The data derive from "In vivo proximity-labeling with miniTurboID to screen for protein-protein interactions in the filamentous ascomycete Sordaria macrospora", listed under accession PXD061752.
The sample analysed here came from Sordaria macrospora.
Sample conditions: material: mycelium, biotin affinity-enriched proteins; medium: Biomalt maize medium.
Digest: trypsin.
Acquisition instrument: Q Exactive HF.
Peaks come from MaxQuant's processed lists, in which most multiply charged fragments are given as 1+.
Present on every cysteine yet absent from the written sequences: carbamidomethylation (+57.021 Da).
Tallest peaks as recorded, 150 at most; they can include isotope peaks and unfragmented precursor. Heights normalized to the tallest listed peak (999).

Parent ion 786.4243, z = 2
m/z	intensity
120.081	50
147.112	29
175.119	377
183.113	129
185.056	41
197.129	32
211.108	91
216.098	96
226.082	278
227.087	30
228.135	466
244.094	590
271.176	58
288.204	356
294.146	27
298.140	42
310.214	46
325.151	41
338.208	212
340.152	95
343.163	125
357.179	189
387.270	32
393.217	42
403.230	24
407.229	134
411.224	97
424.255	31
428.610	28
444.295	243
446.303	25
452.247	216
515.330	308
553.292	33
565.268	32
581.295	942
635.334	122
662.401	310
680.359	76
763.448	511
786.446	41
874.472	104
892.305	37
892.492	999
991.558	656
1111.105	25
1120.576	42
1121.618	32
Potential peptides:
- (pyro)-QLLNEVETFAGVLR 0.99
Modifications: cyclisation to pyroglutamate on the N-terminus; Elemental formula: C71H114N18O22; Theoretical neutral mass: 1570.8355 Da; Bond coverage: 11 of 13; Species: Sordaria macrospora
Peaks accounted for: 175.12 = y1+; 288.20 = y2+; 387.27 = y3+; 444.30 = y4+; 515.33 = y5+; 662.40 = y6+; 763.45 = y7+; 892.49 = y8+; 991.56 = y9+; 338.21 = b3+; 452.25 = b4+; 581.30 = b5+; 680.36 = b6+; 271.18 = y2-NH3+; 874.47 = y8-H2O+; 197.13 = a2+; 310.21 = a3+; 424.26 = a4+; 216.10 = internal NE-CO; 226.08 = internal NE-H2O; 228.14 = internal LN; 244.09 = internal NE; 325.15 = internal NEV-H2O; 343.16 = internal NEV; 357.18 = internal LNE; 120.08 = imm(F); 227.09 = internal NE-H2O iso1